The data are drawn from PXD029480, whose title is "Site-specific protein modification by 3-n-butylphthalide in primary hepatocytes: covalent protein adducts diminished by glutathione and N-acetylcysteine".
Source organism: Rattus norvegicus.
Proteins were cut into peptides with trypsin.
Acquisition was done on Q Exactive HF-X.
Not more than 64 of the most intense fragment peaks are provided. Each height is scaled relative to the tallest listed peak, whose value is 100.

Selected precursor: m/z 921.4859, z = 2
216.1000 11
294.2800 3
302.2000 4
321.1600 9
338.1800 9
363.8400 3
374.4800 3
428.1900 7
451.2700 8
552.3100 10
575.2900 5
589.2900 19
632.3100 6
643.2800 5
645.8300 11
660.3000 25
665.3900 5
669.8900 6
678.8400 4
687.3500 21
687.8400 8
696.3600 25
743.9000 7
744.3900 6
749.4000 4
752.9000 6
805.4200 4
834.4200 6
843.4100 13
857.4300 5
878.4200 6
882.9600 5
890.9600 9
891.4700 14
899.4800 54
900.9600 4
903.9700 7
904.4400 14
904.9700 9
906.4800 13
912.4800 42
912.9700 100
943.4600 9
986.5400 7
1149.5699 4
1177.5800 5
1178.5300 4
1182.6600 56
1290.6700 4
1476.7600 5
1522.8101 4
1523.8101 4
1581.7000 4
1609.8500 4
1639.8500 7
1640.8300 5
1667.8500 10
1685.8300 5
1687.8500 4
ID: NTSSNRPVSPHLTIYR [99%]
Modifications: none | Monoisotopic mass: 1840.9544 Da | Error: +1.5 ppm | Explained intensity: 69% | Bond coverage: 10 of 15 | Protein match: Succinate dehydrogenase cytochrome b560 subunit, mitochondrial (Sdhc, F7FI92) | Taxon: Rattus norvegicus | Precursor neutral mass: 1840.957 Da
Peak annotations: {"338.1800": "y2", "451.2700": "y3", "552.3100": "y4", "665.3900": "y5", "986.5400": "y8", "1182.6600": "y10", "669.8900": "y11^2", "216.1000": "b2", "660.3000": "b6", "943.4600": "b9", "1177.5800": "b11", "589.2900": "b11^2", "1290.6700": "b12", "645.8300": "b12^2", "696.3600": "b13^2", "752.9000": "b14^2", "1667.8500": "b15", "834.4200": "b15^2", "321.1600": "y2-NH3", "1522.8101": "y13-NH3", "1609.8500": "y14-NH3", "805.4200": "y14-NH3^2", "643.2800": "b6-NH3", "687.3500": "b13-H2O^2", "687.8400": "b13-NH3^2", "743.9000": "b14-H2O^2", "744.3900": "b14-NH3^2", "632.3100": "a6", "1149.5699": "a11", "1639.8500": "a15", "912.4800": "prec-H2O^2", "912.9700": "prec-NH3^2", "1523.8101": "y13-NH3 isotope"}